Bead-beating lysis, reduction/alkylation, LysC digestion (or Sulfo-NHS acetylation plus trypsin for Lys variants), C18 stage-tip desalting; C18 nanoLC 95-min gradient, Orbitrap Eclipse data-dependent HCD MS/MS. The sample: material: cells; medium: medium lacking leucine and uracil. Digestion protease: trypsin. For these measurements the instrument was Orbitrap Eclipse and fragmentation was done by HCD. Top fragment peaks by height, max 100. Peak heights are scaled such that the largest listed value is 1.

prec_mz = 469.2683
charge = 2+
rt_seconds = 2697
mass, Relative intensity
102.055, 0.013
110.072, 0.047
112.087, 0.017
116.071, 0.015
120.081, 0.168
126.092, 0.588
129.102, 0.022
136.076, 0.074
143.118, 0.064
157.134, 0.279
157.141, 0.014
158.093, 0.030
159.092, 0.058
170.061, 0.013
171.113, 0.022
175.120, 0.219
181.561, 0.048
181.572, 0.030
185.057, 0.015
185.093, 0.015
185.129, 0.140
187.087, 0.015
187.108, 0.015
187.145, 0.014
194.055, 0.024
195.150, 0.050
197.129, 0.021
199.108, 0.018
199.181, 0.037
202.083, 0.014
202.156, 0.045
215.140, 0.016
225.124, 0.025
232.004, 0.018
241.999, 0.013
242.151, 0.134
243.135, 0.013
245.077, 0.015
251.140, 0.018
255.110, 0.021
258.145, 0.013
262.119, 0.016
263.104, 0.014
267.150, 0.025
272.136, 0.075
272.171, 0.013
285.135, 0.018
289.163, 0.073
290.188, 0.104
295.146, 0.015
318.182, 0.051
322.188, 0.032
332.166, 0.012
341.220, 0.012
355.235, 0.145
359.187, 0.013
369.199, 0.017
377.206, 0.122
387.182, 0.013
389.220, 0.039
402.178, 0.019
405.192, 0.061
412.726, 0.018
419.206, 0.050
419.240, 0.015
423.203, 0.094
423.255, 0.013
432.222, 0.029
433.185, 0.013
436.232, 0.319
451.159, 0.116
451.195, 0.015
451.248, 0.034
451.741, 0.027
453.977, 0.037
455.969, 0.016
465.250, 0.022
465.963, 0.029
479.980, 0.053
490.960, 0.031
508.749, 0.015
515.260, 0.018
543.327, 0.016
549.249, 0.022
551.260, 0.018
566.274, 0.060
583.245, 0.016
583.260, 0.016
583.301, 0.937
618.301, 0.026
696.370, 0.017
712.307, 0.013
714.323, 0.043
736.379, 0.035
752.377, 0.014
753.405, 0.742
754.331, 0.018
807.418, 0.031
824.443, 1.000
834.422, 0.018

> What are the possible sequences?
IAK[Acetyl]FFNR
Confidence in the match: 99%
Also possible: none

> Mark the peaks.
824.44: y6
583.30: y4
753.41: y5
126.09: imm. K(ac)-NH3
436.23: y3
157.13: a2
175.12: y1
120.08: imm. F
355.24: b3
185.13: b2
242.15: internal AK[Acetyl]
377.21: y5(2+)
290.19: internal K[Acetyl]F-CO
272.14: y2-NH3
289.16: y2
143.12: imm. K(ac)
566.27: y4-NH3
318.18: internal K[Acetyl]F
419.21: y3-NH3
389.22: internal AK[Acetyl]F
736.38: y5-NH3
807.42: y6-NH3
158.09: y1-NH3
267.15: internal FF-CO
465.25: internal K[Acetyl]FF
412.73: y6(2+)
112.09: imm. R-NH3
262.12: internal FN
295.15: internal FF